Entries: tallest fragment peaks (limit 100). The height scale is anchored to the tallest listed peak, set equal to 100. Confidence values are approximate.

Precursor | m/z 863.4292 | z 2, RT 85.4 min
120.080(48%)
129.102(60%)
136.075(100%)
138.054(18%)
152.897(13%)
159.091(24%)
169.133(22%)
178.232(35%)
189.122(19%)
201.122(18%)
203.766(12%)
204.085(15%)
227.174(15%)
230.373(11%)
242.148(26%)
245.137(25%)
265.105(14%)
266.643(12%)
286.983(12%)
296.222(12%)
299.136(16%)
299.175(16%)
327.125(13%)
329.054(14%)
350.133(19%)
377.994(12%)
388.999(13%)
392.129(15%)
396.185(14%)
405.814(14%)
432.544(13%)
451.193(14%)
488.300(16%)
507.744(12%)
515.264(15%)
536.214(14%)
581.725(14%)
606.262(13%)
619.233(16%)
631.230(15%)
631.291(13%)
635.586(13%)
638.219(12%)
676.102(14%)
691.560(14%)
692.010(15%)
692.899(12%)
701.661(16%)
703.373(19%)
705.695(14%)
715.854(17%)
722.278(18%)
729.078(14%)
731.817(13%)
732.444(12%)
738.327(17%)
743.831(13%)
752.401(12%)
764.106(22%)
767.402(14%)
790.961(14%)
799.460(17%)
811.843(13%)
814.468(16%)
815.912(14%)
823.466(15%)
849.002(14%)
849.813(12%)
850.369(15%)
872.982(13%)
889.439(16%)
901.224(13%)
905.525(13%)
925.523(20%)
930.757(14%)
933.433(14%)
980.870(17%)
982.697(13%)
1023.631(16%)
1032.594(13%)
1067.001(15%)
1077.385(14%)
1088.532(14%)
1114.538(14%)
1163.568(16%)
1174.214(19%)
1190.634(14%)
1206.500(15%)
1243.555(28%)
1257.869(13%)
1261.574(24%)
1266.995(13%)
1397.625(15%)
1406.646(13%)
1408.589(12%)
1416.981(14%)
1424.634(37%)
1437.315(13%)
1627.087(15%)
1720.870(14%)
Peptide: SDFWGEKPNLSYIIG
Match confidence: almost certain
Other candidates: none
Molecular formula: C81H116N18O24 | Theoretical neutral mass: 1724.8410 Da | Explained intensity: 23% | Cleavages seen: 7 of 14 | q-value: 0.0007 | Order not fixed by the main ion series: S1-F3, G5-E6, P8-S11, I14-G15
What each peak is:
y2 189.122
y11 1190.634
b3 350.133
b4 536.214
b6 722.278
b7 850.369
b11 1261.574
b11^2 631.291
b12 1424.634
b11-H2O 1243.555
b12-H2O 1406.646
F immonium 120.080
Y immonium 136.075
W immonium 159.091

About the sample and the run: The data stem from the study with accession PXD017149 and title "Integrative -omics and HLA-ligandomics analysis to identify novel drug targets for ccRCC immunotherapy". The biological material was derived from Homo sapiens. Sample details: material: tumor tissue; clinical group: clear cell renal cell carcinoma; extract: HLA class II peptides (Tü39 and L243 immunoprecipitation). No digest: the peptides were measured without adding a protease. MS/MS on LTQ Orbitrap, fragmentation by HCD.